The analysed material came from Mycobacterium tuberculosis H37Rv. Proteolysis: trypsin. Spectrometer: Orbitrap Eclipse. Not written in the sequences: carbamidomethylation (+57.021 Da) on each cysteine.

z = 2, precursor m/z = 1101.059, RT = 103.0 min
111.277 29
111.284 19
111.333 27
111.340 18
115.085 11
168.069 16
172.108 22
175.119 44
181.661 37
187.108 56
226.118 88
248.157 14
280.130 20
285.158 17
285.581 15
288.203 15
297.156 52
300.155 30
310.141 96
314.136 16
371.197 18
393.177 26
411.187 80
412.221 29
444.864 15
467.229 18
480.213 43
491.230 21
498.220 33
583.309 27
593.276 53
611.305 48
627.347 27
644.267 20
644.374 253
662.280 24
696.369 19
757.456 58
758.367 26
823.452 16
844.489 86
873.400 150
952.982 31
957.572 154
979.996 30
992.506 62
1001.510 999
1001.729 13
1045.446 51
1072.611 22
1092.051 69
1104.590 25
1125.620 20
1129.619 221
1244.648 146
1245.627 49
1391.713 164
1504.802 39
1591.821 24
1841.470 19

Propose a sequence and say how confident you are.
QAPPDTSLFDGDLSLPSATLR
Probability: 99%

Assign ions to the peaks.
[(172.11, "a(2)"), (175.12, "y(1)"), (280.13, "b(3)-NH3"), (288.20, "y(2)"), (297.16, "b(3)"), (310.14, "internal PPD"), (314.14, "internal PDT"), (411.19, "internal PPDT"), (498.22, "internal PPDTS"), (611.31, "internal PPDTSL"), (627.35, "y(6)-NH3"), (644.37, "y(6)"), (757.46, "y(7)"), (844.49, "y(8)"), (952.98, "y(18)²⁺"), (957.57, "y(9)"), (992.51, "y(19)-H2O²⁺"), (1001.51, "y(19)²⁺"), (1092.05, "parent-H2O²⁺"), (1129.62, "y(11)"), (1244.65, "y(12)"), (1391.71, "y(13)"), (1504.80, "y(14)"), (1591.82, "y(15)")]

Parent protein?
Protein PafC (pafC, P9WIL9), residues 219 to 239.

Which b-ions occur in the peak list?
b3.